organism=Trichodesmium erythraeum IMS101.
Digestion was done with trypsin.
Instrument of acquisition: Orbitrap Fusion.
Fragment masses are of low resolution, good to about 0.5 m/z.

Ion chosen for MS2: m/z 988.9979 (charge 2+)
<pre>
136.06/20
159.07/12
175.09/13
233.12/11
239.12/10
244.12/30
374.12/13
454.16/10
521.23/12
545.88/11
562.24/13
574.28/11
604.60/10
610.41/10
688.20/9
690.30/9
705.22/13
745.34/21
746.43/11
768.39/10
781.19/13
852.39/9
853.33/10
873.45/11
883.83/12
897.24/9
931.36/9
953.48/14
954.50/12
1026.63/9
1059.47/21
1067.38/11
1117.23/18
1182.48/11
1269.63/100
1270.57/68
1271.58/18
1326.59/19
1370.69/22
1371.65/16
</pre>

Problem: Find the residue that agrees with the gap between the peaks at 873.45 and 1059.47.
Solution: The distance between the peaks is 186.02, which fits the residue mass of tryptophan (W), 186.08.

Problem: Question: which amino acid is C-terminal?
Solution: R, that is, arginine.

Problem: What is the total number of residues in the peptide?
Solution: A total of 17 residues.

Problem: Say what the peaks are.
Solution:
175.09,y1 +R
688.20,y6
745.34,y7 +G
873.45,y8 +Q
1059.47,y9 +W
1269.63,y11 +PL
1370.69,y12 +T
244.12,b2 +GW
521.23,y9-H2O 2+
690.30,b6-H2O
136.06,imm Y
159.07,imm W
746.43,y7 M+1
1270.57,y11 M+1
1371.65,y12 M+1

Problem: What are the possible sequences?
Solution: GWYSLTPLWQGGEEVVR
Probability correct: 99%